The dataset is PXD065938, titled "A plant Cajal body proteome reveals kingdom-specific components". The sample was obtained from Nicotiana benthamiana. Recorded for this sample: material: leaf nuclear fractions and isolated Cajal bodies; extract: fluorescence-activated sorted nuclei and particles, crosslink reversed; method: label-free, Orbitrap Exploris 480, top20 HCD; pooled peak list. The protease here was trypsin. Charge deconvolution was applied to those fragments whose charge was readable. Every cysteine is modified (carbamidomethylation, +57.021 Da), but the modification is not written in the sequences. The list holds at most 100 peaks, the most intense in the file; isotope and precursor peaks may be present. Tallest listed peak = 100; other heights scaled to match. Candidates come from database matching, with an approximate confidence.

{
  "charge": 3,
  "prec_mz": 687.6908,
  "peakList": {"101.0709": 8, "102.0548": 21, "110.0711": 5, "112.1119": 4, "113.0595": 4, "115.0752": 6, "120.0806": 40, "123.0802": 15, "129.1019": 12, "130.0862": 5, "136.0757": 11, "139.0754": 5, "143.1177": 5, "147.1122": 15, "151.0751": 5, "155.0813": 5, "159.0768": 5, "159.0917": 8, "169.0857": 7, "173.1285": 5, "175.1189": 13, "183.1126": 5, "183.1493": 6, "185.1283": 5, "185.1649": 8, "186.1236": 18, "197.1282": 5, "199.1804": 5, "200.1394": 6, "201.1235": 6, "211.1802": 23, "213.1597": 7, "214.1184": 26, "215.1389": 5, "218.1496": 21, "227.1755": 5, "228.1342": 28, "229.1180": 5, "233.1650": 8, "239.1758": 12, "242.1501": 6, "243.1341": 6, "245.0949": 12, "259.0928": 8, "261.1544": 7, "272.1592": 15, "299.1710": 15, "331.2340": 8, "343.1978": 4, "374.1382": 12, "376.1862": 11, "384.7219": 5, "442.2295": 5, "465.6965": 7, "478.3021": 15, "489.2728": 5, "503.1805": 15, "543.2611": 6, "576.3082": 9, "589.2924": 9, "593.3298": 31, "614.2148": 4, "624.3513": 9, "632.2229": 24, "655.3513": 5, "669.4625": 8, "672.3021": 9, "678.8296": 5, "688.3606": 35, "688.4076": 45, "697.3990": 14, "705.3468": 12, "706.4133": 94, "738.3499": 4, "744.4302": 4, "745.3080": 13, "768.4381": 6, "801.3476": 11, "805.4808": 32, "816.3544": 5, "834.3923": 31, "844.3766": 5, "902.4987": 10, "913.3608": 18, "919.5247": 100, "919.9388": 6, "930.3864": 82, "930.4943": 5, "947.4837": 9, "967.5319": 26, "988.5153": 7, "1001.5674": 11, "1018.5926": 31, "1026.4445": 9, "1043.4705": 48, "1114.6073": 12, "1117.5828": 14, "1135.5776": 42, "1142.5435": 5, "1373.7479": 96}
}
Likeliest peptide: INAPM[Oxidation]EEEIVNVLDFIAK
Posterior probability: 0.99
Chemical formula: C92H149N21O30S | Monoisotopic mass: 2060.0500 Da | Explained intensity: 58% | Bond coverage: 15 of 17 | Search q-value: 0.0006 | Measured neutral mass: 2060.051 Da | Residues whose order the peaks leave open: I1-N2, P4-M5
What each peak is:
- y8, 919.52
- y6, 706.41
- b8, 930.39
- b9, 1043.47
- immonium F, 120.08
- y7, 805.48
- y9, 1018.59
- y5, 593.33
- b2, 228.13
- internal VN, 214.12
- internal PM[Oxidation]EEE, 632.22
- y2, 218.15
- immonium E, 102.05
- internal VN-CO, 186.12
- b8-NH3, 913.36
- internal PM[Oxidation]EE, 503.18
- y1, 147.11
- b3, 299.17
- y4, 478.30
- internal PM[Oxidation]EEEI, 745.31
- y1-H2O, 129.10
- internal PM[Oxidation], 245.09
- internal PM[Oxidation]E, 374.14
- b7, 801.35
- internal LDF, 376.19
- y9-NH3, 1001.57
- y8-NH3, 902.50
- b9-NH3, 1026.44
- b6, 672.30
- y5-NH3, 576.31
- y3, 331.23
- internal IV-CO, 185.16
- internal EE, 259.09
- internal IV, 213.16
- y2-NH3, 201.12
- a2, 200.14
- b5, 543.26
- internal EI, 243.13
- internal NVLD, 442.23
- internal LDFI, 489.27
- b10, 1142.54
- y1-NH3, 130.09
- internal IA, 185.13
- internal EI-CO, 215.14
- internal LD, 229.12